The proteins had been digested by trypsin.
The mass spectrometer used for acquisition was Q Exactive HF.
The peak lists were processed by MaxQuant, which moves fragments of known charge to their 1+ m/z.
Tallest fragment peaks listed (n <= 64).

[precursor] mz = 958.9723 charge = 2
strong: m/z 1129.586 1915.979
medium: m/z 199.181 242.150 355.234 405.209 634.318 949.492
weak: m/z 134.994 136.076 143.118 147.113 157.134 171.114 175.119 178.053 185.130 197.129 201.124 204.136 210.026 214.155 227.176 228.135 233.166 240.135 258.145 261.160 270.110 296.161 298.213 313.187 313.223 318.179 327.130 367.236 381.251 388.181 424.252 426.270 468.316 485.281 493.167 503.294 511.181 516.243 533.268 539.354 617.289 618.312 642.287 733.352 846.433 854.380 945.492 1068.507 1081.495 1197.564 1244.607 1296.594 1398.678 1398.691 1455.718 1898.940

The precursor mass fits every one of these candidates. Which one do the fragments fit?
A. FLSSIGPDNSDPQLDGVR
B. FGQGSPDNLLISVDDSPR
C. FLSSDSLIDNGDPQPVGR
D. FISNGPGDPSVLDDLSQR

Choose D, FISNGPGDPSVLDDLSQR.

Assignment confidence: 99%
Labelled peaks: 175.119: y1, 233.166: a2, 261.160: b2, 270.110: int(PGD), 327.130: int(GPGD), 485.281: y4-H2O, 503.294: y4, 618.312: y5, 733.352: y6, 846.433: y7, 945.492: y8, 1129.586: y10, 1244.607: y11, 1398.691: y13, 1455.718: y14